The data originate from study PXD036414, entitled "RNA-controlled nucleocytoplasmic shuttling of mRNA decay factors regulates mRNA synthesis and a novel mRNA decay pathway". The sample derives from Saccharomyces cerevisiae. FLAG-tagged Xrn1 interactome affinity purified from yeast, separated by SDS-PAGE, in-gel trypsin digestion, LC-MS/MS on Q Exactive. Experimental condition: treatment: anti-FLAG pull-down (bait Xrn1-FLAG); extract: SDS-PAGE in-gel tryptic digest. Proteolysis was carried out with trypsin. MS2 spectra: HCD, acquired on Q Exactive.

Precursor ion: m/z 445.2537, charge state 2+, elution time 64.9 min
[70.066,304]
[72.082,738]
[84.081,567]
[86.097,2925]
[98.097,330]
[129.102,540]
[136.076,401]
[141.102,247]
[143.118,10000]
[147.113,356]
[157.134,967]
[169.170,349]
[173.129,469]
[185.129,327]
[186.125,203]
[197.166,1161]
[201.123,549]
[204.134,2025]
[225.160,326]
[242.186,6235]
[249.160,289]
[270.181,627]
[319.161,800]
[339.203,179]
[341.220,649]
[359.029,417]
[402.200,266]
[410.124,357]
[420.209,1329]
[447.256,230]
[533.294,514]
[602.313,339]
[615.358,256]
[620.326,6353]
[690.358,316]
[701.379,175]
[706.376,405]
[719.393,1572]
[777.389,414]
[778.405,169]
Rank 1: [Carbamidomethyl]-LVSLTDGK, 85%; none of these, 15%
PTMs: carbamidomethylation on the N-terminus; Chemical formula: C38H68N10O14; Calculated mass: 888.4916 Da; Error: +1.3 ppm; Backbone bonds with an ion: 7 of 7; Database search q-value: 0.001; Source protein: 5'-3' exoribonuclease 1 (XRN1, P22147); Protein positions: 806-813; Protein's organism: Saccharomyces cerevisiae
Peak annotations:
72.082	Imm-V
84.081	Imm-K-NH3
86.097	Imm-L/I
129.102	y1-H2O
143.118	a1
147.113	y1
173.129	SL-CO internal
186.125	y2-H2O
201.123	SL internal
204.134	y2
242.186	a2
270.181	b2
319.161	y3
339.203	b3-H2O
402.200	y4-H2O
420.209	y4
533.294	y5
602.313	y6-H2O
620.326	y6
701.379	y7-H2O
719.393	y7